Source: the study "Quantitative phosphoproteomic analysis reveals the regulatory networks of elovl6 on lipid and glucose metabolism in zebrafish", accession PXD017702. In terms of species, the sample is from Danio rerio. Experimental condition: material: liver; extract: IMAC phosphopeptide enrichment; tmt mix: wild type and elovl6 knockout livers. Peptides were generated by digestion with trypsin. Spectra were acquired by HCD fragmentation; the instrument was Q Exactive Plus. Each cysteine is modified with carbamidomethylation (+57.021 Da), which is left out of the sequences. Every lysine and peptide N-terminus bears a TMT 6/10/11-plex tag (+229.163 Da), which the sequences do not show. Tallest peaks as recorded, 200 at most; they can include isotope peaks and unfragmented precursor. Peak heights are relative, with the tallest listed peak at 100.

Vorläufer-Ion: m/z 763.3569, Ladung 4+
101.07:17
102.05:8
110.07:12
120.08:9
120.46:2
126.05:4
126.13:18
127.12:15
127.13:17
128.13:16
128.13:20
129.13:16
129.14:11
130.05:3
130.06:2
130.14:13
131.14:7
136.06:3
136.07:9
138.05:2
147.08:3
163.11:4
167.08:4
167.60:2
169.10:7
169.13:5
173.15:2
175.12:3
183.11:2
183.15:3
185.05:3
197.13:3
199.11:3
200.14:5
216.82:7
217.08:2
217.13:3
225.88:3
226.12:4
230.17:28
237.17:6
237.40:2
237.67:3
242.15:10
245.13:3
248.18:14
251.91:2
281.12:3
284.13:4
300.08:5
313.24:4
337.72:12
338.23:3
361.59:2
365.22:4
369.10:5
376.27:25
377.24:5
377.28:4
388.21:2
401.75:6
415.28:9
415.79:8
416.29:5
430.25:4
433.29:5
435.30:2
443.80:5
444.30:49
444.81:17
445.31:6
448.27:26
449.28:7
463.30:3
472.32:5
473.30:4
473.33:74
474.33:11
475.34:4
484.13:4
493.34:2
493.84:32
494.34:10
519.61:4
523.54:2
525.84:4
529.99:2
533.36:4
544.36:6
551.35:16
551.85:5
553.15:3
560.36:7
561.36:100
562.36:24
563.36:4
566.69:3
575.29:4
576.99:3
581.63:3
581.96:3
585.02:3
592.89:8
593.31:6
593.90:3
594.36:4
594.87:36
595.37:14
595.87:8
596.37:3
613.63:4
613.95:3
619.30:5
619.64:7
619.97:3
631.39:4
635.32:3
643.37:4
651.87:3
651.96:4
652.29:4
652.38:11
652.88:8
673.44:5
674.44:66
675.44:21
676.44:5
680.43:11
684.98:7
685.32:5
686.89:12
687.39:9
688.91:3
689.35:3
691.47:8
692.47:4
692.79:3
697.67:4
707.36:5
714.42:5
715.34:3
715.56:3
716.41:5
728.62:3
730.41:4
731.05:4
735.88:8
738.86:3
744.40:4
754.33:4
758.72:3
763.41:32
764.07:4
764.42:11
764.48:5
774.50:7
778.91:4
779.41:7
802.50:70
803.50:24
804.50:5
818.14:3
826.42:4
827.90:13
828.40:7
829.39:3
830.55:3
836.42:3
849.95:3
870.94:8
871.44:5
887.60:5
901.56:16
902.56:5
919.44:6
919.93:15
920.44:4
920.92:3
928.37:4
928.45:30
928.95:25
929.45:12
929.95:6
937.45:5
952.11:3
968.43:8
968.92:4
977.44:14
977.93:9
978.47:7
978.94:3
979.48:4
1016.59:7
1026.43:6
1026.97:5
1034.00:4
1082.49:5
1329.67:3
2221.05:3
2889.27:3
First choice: FALLQVDS(+79.97)DS(+79.97)DS(+79.97)DSDVGKPK, probability 90%; FALLQVDS(+79.97)DS(+79.97)DSDS(+79.97)DVGKPK, probability 5%
These differ only in where the modification sits.
Calculated monoisotopic mass: 3049.3944 Da | Mass error: +1.3 ppm | Protein match: G kinase-anchoring protein 1 (gkap1, Q6NWC9) | Protein positions: 15-34 | Taxon: Danio rerio
Ions assigned (first sequence):
m/z 101.07: Q immonium
m/z 120.08: F immonium
m/z 126.13: reporter ion
m/z 127.12: reporter ion
m/z 127.13: reporter ion
m/z 128.13: reporter ion
m/z 128.13: reporter ion
m/z 129.13: reporter ion
m/z 129.14: reporter ion
m/z 130.14: reporter ion
m/z 131.14: reporter ion
m/z 230.17: cleaved tag
m/z 237.17: y2^2
m/z 237.67: y2^2 iso1
m/z 242.15: int. LQ
m/z 376.27: y1
m/z 377.24: b1
m/z 377.28: y1 iso1
m/z 415.28: int. GK
m/z 415.79: y3^2
m/z 416.29: y3^2 iso1
m/z 444.30: y4^2
m/z 444.81: y4^2 iso1
m/z 445.31: y4^2 iso2
m/z 448.27: b2
m/z 449.28: b2 iso1
m/z 473.33: y2
m/z 474.33: y2 iso1
m/z 493.84: y5^2
m/z 494.34: y5^2 iso1
m/z 533.36: a3
m/z 551.35: y6^2
m/z 551.85: y6^2 iso1
m/z 561.36: b3
m/z 562.36: b3 iso1
m/z 563.36: b3 iso2
m/z 594.87: y7^2
m/z 595.37: y7^2 iso1
m/z 595.87: y7^2 iso2
m/z 596.37: y7^2 iso3
m/z 643.37: y8-18^2
m/z 652.38: y8^2
m/z 652.88: y8^2 iso1
m/z 674.44: b4
m/z 675.44: b4 iso1
m/z 676.44: b4 iso2
m/z 686.89: y9-98^2
m/z 687.39: y9-98^2 iso1
m/z 735.88: y9^2
m/z 738.86: precursor-98^4
m/z 744.40: y10-98^2
m/z 774.50: a5
m/z 802.50: b5
m/z 803.50: b5 iso1
m/z 804.50: b5 iso2
m/z 827.90: y11-98^2
m/z 828.40: y11-98^2 iso1
m/z 887.60: y4
m/z 901.56: b6
m/z 902.56: b6 iso1
m/z 1016.59: b7
m/z 1026.43: y14-98^2